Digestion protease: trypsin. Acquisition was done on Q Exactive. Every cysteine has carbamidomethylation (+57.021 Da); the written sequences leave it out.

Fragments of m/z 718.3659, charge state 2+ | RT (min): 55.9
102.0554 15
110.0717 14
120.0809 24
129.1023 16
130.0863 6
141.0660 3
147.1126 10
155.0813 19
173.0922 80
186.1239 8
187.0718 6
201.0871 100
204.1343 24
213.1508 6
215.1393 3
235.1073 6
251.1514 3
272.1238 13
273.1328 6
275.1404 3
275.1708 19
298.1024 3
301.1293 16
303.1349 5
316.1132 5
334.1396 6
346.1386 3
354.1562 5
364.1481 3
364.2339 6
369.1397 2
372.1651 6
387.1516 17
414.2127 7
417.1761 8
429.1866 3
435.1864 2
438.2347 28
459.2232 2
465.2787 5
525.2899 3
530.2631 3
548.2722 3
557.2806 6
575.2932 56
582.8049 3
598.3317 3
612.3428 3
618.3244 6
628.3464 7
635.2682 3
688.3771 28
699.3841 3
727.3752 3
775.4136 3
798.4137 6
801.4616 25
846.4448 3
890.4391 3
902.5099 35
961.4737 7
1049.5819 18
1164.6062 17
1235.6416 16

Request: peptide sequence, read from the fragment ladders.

The precursor appears at m/z 718.3659 with charge 2+; its neutral mass is 1434.717 Da.

y-ion ladder, read starting at the C-terminus, from H2O plus a proton (19.018):
y1 147.1126: +128.0948 = K
y2 204.1343: +57.0217 = G
y3 275.1708: +71.0365 = A
y4 438.2347: +163.0639 = Y
y5 575.2932: +137.0585 = H
y6 688.3771: +113.0839 = L/I
y7 801.4616: +113.0845 = L/I
y8 902.5099: +101.0483 = T
y9 1049.5819: +147.0720 = F
y10 1164.6062: +115.0243 = D
y11 1235.6416: +71.0354 = A
From: last y ion; to: whole peptide (MH+); difference: 200.08 = a gap (could be A + E, in either order)

Beginning at a proton (1.007), read the b ions from the N-terminus:
b2 201.0871: +200.0798 = a gap (could be A + E, in either order)
b3 272.1238: +71.0367 = A
b4 387.1516: +115.0278 = D
b6 635.2682: +248.1166 = a gap (could be F + T, in either order)

So far the sequence reads {200.0798}ADFTLLHYAGK, with masses in place of the unread parts. Mass does not tell L from I, so L stands for either.

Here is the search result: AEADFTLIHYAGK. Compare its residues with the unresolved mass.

200.0798: AE, 200.080 by calculation
Its calculated mass is 1434.714 Da, and the precursor gives 1434.717.

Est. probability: 99%
Fragment annotation: imm E at 102.0554, imm H at 110.0717, imm F at 120.0809, y1-H2O at 129.1023, y1-NH3 at 130.0863, y1 at 147.1126, a2 at 173.0922, y2-H2O at 186.1239, internal-AD at 187.0718, b2 at 201.0871, y2 at 204.1343, internal-TL at 215.1393, internal-YA at 235.1073, internal-IH at 251.1514, b3 at 272.1238, internal-HY-CO at 273.1328, y3 at 275.1708, internal-EAD-H2O at 298.1024, internal-HY at 301.1293, internal-EAD at 316.1132, internal-ADF at 334.1396, internal-DFT-H2O at 346.1386, internal-DFT at 364.1481, internal-LIH at 364.2339, b4-H2O at 369.1397, internal-HYA at 372.1651, b4 at 387.1516, internal-IHY at 414.2127, internal-HYAG at 429.1866, internal-ADFT at 435.1864, y4 at 438.2347, internal-TLIH at 465.2787, y9²⁺ at 525.2899, y5 at 575.2932, y10²⁺ at 582.8049, y11²⁺ at 618.3244, b6 at 635.2682, y6 at 688.3771, y7 at 801.4616, y8 at 902.5099, y9 at 1049.5819, y10 at 1164.6062, y11 at 1235.6416